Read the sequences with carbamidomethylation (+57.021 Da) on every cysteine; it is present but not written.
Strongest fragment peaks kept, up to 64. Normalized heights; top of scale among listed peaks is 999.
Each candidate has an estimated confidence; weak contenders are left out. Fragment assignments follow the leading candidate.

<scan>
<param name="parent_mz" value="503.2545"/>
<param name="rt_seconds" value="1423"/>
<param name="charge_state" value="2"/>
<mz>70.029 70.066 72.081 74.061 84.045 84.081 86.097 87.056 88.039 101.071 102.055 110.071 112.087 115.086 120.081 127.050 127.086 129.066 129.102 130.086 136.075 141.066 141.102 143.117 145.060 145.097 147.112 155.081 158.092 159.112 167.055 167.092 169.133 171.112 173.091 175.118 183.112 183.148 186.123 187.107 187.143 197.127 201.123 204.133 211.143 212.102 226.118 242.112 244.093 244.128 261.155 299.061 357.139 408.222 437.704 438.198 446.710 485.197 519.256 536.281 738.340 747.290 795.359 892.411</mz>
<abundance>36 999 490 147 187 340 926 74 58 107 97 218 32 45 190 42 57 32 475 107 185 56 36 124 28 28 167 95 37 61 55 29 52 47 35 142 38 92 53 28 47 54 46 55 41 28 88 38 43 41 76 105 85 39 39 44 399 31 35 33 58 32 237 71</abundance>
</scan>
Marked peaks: 147.112 (y1 +K) | 261.155 (y2 +N) | 408.222 (y3 +F) | 536.281 (y4 +Q) | 738.340 (y6 +SD) | 795.359 (y7 +G) | 892.411 (y8 +P) | 446.710 (y8++) | 211.143 (b2 +LP) | 129.102 (y1-H2O) | 130.086 (y1-NH3) | 244.128 (y2-NH3) | 519.256 (y4-NH3) | 437.704 (y8-H2O++) | 438.198 (y8-NH3++) | 183.148 (a2) | 127.050 (internal GS-H2O) | 127.086 (internal PG-CO) | 145.060 (internal GS) | 155.081 (internal PG) | 242.112 (internal PGS) | 244.093 (internal DQ) | 357.139 (internal PGSD) | 485.197 (internal PGSDQ) | 70.066 (immonium P) | 84.045 (immonium Q-NH3) | 84.081 (immonium K-NH3) | 86.097 (immonium L/I) | 87.056 (immonium N) | 88.039 (immonium D) | 101.071 (immonium Q) | 120.081 (immonium F)
First choice: LPGSDQFNK
ID confidence: secure, 99%
Mods: none
Calculated mass: 1004.4927 Da
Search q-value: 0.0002
From protein: Eukaryotic translation initiation factor 3 subunit L (PHATRDRAFT_1874, B7FV13)
Residues: 311-319
Observed mass: 1004.494 Da
Residues the ladder does not order: S4-D5

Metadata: Biological source: Phaeodactylum tricornutum. Sample details: material: cells. Enzyme used for proteolysis: trypsin. The measurements were made on Q Exactive Plus.